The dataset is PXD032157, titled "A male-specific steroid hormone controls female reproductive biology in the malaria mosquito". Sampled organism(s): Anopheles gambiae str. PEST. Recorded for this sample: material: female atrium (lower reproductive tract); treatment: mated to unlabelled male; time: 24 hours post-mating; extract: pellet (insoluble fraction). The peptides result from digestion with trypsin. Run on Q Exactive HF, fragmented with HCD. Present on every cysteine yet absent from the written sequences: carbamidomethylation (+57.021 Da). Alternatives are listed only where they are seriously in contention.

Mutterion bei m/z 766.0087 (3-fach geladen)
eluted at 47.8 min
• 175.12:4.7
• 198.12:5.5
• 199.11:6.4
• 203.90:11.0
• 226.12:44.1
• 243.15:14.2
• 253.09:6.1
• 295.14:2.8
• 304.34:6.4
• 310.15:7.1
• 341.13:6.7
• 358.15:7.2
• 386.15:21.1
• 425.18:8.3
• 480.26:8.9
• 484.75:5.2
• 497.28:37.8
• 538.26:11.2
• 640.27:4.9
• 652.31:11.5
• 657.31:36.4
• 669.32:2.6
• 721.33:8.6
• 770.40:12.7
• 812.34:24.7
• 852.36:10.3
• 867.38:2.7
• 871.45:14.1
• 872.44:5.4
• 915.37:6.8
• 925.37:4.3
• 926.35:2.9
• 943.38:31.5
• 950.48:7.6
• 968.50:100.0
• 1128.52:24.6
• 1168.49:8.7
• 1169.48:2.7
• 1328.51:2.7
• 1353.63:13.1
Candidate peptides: {"TAHDLNCMPQCPTICPPQR": 0.99}
PTMs: only the fixed ones
Matched intensity: 79%
Backbone bonds with an ion: 13 of 18
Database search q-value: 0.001
Stretches of unproven order: T1-H3, P9-Q10, P16-Q18
Peak labels:
175.12	y(1)
497.28	y(4)
657.31	y(5)
770.40	y(6)
871.45	y(7)
968.50	y(8)
484.75	y(8)^2+
1128.52	y(9)
310.15	b(3)
425.18	b(4)
538.26	b(5)
652.31	b(6)
812.34	b(7)
943.38	b(8)
1168.49	b(10)
1328.51	b(11)
950.48	y(8)-18
925.37	b(8)-18
926.35	b(8)-17
198.12	internal PQ-28
199.11	internal PT
226.12	internal PQ
253.09	internal HD
386.15	internal PQC